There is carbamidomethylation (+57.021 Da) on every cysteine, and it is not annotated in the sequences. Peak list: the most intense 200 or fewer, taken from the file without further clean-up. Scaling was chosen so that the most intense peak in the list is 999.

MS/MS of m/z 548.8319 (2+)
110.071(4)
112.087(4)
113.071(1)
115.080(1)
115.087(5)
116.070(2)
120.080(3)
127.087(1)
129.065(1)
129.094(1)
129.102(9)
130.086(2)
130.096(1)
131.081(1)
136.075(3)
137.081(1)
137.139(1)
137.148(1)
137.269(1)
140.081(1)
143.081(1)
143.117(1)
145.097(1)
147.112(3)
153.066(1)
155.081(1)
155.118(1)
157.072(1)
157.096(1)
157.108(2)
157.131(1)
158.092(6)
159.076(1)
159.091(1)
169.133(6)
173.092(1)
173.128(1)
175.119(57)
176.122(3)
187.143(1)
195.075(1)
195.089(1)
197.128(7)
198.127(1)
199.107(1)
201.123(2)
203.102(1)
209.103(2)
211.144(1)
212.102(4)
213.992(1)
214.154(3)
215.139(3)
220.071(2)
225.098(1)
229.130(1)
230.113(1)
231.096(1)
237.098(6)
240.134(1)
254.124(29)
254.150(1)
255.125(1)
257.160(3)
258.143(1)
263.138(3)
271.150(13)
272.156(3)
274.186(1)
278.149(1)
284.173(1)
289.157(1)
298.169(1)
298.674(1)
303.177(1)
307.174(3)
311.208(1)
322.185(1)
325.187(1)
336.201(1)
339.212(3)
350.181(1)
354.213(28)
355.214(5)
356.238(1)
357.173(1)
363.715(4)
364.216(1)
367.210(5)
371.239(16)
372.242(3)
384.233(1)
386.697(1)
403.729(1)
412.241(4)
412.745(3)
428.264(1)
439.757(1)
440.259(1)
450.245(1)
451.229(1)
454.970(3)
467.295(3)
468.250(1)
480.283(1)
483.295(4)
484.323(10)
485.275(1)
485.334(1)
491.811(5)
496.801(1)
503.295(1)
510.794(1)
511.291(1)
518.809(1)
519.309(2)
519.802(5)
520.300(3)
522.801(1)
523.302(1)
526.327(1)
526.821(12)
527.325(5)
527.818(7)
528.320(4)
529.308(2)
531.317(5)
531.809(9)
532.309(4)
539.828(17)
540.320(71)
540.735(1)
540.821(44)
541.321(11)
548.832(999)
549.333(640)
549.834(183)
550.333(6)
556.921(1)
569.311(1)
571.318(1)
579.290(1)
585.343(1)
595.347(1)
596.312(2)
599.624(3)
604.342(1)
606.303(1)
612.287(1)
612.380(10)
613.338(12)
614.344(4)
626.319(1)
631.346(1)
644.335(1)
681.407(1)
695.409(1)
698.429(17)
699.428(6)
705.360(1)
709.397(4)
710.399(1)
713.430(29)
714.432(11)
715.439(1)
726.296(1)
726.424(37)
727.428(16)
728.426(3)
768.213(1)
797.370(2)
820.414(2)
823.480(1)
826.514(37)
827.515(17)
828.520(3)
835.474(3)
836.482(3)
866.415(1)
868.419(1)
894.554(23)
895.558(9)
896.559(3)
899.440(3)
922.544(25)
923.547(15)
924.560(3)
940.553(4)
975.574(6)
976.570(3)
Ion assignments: y1 (175.12), y2 (274.19), y3 (371.24), y4 (484.32), y5 (612.38), y6 (713.43), y7 (826.51), y8^2+ (491.81), b2 (271.15), b3 (384.23), b5 (613.34), b5^2+ (307.17), b6 (726.42), b6^2+ (363.72), b7 (823.48), b7^2+ (412.24), b8 (922.54), y1-H2O (157.11), y1-NH3 (158.09), y2-NH3 (257.16), y3-NH3 (354.21), y4-NH3 (467.30), y8-NH3^2+ (483.30), b2-NH3 (254.12), b3-NH3 (367.21), b4-NH3 (468.25), b5-NH3 (596.31), b5-H2O^2+ (298.17), b6-NH3 (709.40), b7-NH3^2+ (403.73), a3 (356.24), a5 (585.34), a6 (698.43), a8 (894.55), p-H2O^2+ (539.83), p-NH3^2+ (540.32), p^2+ (548.83), internal PV-CO (169.13), internal IT-CO (187.14), internal PV (197.13), internal LP (211.14), internal TQ-H2O (212.10), internal IT (215.14), internal TQ (230.11), Imm-R-NH3 (112.09), y1 isotope (176.12), b2-NH3 isotope (255.13), b2 isotope (272.16), y3-NH3 isotope (355.21), b6^2+ isotope (364.22), y3 isotope (372.24), b7^2+ isotope (412.75), p-NH3^2+ isotope (540.82), p-NH3^2+ 2nd isotope (541.32), p^2+ isotope (549.33), p^2+ 2nd isotope (549.83), p^2+ 3rd isotope (550.33), b5 isotope (614.34), a6 isotope (699.43), b6-NH3 isotope (710.40), y6 isotope (714.43), y6 2nd isotope (715.44), b6 isotope (727.43), b6 2nd isotope (728.43), y7 isotope (827.52), y7 2nd isotope (828.52), a8 isotope (895.56), a8 2nd isotope (896.56), b8 isotope (923.55)
Candidates:
#1 NRITQLPVR (prob. 0.99)
Modified residues: none
Precursor error: -1.8 ppm
Share of listed intensity explained: 92%
Observed mass: 1095.649 Da
Stretches of unproven order: none

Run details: Derived from Homo sapiens. The proteins were cleaved with trypsin. Fragmentation technique: HCD.